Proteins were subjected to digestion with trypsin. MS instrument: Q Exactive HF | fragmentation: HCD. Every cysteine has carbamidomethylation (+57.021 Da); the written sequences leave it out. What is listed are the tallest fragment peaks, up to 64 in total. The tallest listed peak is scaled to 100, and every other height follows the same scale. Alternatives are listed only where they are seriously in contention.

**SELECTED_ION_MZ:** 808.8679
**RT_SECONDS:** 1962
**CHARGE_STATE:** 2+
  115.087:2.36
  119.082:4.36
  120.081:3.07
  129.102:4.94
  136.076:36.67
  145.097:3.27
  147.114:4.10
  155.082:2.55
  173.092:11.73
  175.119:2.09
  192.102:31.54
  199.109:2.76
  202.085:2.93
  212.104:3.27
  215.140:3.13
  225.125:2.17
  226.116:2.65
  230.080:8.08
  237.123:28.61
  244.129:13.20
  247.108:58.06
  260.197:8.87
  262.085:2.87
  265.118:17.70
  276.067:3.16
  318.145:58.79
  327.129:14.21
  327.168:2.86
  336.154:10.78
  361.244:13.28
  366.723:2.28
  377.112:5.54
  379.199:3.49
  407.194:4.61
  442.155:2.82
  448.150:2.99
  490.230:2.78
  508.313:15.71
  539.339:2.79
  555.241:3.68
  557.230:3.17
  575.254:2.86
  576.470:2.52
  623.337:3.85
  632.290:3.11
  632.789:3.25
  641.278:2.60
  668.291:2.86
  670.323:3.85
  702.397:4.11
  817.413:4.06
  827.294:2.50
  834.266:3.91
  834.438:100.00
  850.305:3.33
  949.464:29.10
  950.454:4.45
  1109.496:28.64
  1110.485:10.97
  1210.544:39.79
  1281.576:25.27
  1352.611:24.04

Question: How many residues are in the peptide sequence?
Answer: A total of 14 residues.

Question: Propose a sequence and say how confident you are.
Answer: YTAATCDPNDFTLK 0.99

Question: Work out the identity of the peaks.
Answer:
imm F	120.081
y1-H2O	129.102
imm Y	136.076
int TA-CO	145.097
y1	147.114
int TA-H2O	155.082
int TA	173.092
int PN	212.104
int TL	215.140
a2	237.123
int TAA	244.129
b2-H2O	247.108
y2	260.197
int TC	262.085
b2	265.118
int CD	276.067
b3-H2O	318.145
int DPN	327.129
b3	336.154
y3	361.244
int TCD	377.112
a4	379.199
b4	407.194
int DPND	442.155
int ATCD	448.150
b5-H2O	490.230
y4	508.313
y5	623.337
y11-H2O++	632.290
y11-NH3++	632.789
y12-NH3++	668.291
y7-NH3	817.413
y7	834.438
y8	949.464
y9	1109.496
y10	1210.544
y11	1281.576
y12	1352.611

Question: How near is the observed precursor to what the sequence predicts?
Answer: Against the calculated m/z of 808.8667, the error is +1.5 ppm.